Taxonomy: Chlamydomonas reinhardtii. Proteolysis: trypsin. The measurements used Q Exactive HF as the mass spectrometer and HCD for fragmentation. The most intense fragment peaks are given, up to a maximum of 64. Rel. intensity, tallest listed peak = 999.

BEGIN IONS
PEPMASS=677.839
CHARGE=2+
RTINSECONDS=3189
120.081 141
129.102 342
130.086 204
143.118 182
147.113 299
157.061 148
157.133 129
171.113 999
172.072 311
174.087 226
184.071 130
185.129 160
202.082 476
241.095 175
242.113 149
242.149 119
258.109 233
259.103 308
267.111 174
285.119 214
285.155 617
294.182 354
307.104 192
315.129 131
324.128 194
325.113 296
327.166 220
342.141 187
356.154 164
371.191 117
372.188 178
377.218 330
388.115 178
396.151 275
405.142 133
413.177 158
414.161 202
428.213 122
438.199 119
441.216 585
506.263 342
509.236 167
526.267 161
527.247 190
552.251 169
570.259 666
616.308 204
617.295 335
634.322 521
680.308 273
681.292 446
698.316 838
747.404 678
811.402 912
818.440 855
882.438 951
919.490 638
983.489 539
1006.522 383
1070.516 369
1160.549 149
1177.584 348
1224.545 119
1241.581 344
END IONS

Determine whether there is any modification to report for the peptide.
Yes: oxidation on M10.

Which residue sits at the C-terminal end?
It is lysine (K).

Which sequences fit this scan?
#1 IGNSTAIQEM[Oxidation]FK, near certain

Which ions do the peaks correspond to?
[(147.113, "y1"), (294.182, "y2"), (441.216, "y3"), (570.259, "y4"), (698.316, "y5"), (811.402, "y6"), (882.438, "y7"), (983.489, "y8"), (1070.516, "y9"), (1241.581, "y11"), (171.113, "b2"), (285.155, "b3"), (372.188, "b4"), (129.102, "y1-H2O"), (130.086, "y1-NH3"), (377.218, "y3-CH4SO"), (506.263, "y4-CH4SO"), (552.251, "y4-H2O"), (634.322, "y5-CH4SO"), (680.308, "y5-H2O"), (681.292, "y5-NH3"), (747.404, "y6-CH4SO"), (818.440, "y7-CH4SO"), (919.490, "y8-CH4SO"), (1006.522, "y9-CH4SO"), (1177.584, "y11-CH4SO"), (526.267, "b6-H2O"), (527.247, "b6-NH3"), (143.118, "a2"), (157.133, "internal AI-CO"), (172.072, "internal GN"), (174.087, "internal NS-CO"), (184.071, "internal NS-H2O"), (185.129, "internal AI"), (202.082, "internal NS"), (241.095, "internal GNS-H2O"), (242.149, "internal IQ"), (258.109, "internal QE"), (259.103, "internal GNS"), (371.191, "internal IQE"), (405.142, "internal QEM[Oxidation]"), (120.081, "Imm-F")]

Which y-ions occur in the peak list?
y1, y2, y3, y4, y5, y6, y7, y8, y9 and y11.

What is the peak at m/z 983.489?
m/z 983.489, ion y8, the last 8 residues (TAIQEMFK), charge 1+.

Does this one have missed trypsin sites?
The peptide contains none.